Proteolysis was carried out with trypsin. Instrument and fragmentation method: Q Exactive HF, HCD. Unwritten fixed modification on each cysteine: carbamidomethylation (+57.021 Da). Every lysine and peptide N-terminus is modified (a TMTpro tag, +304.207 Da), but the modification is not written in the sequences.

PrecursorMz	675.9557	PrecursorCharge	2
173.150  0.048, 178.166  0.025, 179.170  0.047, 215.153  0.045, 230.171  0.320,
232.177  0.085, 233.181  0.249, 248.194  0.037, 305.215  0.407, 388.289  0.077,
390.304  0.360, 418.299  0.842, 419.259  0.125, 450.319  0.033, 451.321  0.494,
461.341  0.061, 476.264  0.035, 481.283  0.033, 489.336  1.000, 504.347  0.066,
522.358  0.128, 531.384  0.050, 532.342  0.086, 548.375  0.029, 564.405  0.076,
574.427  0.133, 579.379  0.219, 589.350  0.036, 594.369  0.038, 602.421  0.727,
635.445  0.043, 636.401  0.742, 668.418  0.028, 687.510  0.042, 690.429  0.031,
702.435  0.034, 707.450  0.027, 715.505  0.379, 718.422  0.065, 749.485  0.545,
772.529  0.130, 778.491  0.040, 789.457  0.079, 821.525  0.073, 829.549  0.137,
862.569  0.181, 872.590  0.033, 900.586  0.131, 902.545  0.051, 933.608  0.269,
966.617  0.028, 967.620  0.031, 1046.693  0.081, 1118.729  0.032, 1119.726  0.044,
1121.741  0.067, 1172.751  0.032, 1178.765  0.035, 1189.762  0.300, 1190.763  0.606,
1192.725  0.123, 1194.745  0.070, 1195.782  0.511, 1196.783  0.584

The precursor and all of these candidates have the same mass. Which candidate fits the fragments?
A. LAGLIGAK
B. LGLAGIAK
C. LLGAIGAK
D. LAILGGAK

Pick D, LAILGGAK. Matched fragment ions of the b and y series: 10 for A, 7 for B, 9 for C and 14 for D.

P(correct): 0.99
Fragment annotation: 305.215 [tag ion], 390.304 [a1], 418.299 [b1], 451.321 [y1], 461.341 [a2], 489.336 [b2], 504.347 [y2-H2O], 522.358 [y2], 574.427 [a3], 579.379 [y3], 602.421 [b3], 636.401 [y4], 687.510 [a4], 715.505 [b4], 749.485 [y5], 772.529 [b5], 829.549 [b6], 862.569 [y6], 872.590 [a7], 900.586 [b7], 933.608 [y7]